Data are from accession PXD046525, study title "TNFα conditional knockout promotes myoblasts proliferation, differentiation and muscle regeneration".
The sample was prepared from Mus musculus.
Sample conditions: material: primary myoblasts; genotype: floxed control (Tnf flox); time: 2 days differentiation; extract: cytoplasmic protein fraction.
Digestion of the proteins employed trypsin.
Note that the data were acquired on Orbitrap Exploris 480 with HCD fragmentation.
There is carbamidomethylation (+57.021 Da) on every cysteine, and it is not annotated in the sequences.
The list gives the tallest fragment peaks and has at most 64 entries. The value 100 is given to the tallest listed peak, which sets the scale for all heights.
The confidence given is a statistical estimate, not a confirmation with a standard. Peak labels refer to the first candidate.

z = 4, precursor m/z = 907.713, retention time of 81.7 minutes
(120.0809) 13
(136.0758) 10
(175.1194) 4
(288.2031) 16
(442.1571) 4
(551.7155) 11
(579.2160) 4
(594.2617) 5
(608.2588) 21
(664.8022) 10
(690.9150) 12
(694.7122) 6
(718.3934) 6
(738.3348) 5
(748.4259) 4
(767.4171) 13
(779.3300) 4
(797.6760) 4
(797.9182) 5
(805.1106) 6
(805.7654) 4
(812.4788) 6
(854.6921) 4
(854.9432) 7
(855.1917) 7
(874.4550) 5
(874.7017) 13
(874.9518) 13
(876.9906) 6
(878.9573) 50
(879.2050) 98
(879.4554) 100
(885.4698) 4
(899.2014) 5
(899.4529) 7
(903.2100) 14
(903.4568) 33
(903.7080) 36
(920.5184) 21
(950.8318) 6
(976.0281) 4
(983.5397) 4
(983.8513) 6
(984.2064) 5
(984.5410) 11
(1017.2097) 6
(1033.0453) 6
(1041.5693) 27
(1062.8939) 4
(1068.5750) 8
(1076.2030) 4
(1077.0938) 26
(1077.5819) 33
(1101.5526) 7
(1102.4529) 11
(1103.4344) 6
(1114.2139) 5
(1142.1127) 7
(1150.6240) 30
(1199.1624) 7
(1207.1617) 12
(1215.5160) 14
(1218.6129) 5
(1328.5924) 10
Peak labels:
175.1194 y1 +R
288.2031 y2 +L
885.4698 y7
1041.5693 y8 +R
690.9150 y11++ +ILL
748.4259 y12++ +D
812.4788 y13++ +K
876.9906 y14++ +E
920.5184 y15++ +S
984.5410 y16++ +Q
694.7122 y17+++ +N
1077.0938 y18++ +A
718.3934 y18+++
1150.6240 y19++ +F
767.4171 y19+++
1207.1617 y20++ +L
805.1106 y20+++
1017.2097 y25+++
1062.8939 y26+++ +H
854.6921 y28++++ +ND
878.9573 y29++++ +P
442.1571 b4
579.2160 b5 +H
779.3300 b7 +TV
551.7155 b9++ +CY
1215.5160 b10 +L
608.2588 b10++
1328.5924 b11 +L
664.8022 b11++
738.3348 b12++ +F
1114.2139 b28+++
976.0281 y16-NH3++
1033.0453 y17-NH3++
1068.5750 y18-NH3++
1142.1127 y19-NH3++
903.2100 prec-H2O++++
903.4568 prec-NH3++++
120.0809 immonium F
136.0758 immonium Y
854.9432 y28++++ iso1
855.1917 y28++++ iso2
879.2050 y29++++ iso1
879.4554 y29++++ iso2
903.7080 prec-NH3++++ iso1
Candidate sequences:
1. DPNDHTVCYLLFANQSEKDILLRPELEELR (confident, 99%)
Calculated monoisotopic mass: 3626.8039 Da
Matched intensity: 82%
Cleavages seen: 20 of 29
Measured neutral mass: 3626.823 Da
Stretches of unproven order: N3-D4, T6-V7, C8-Y9, P24-E28